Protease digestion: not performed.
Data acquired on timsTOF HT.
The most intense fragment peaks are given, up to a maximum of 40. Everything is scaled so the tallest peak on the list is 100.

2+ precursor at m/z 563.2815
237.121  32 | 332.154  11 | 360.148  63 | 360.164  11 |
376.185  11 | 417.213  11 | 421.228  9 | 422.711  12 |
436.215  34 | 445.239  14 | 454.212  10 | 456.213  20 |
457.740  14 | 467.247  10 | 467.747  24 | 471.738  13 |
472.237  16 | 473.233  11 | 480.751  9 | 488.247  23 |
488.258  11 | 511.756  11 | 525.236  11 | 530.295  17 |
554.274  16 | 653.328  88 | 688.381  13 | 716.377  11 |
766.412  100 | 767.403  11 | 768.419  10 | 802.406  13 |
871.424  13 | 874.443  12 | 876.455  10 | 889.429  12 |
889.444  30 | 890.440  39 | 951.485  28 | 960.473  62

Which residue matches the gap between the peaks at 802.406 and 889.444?
A residue mass of 87.032, that of serine (S), matches the observed gap of 87.038.

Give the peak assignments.
237.121 = y2, 525.236 = y6, 653.328 = y7, 766.412 = y8, 951.485 = y10, 360.148 = b4, 473.233 = b5, 802.406 = b9, 889.444 = b10, 960.473 = b11, 876.455 = y9-H2O, 467.247 = y10-H2O++, 456.213 = b5-NH3, 871.424 = b10-H2O, 436.215 = b10-H2O++, 471.738 = b11-H2O++, 332.154 = a4, 445.239 = a5, 554.274 = parent-H2O++

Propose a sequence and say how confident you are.
* SSGQLKSGGSAF (confidence 0.99)

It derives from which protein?
Svs2 protein (Semg1, Q3B802), residues 120 to 131; number of other genes with the same peptide: 1.

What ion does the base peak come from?
Peak m/z 766.412 -> y8: the last 8 residues (LKSGGSAF), charge 1+.

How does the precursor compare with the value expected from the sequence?
The theoretical m/z is 563.2804, which gives an error of +2.0 ppm.

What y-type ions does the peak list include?
y2, y6, y7, y8 and y10.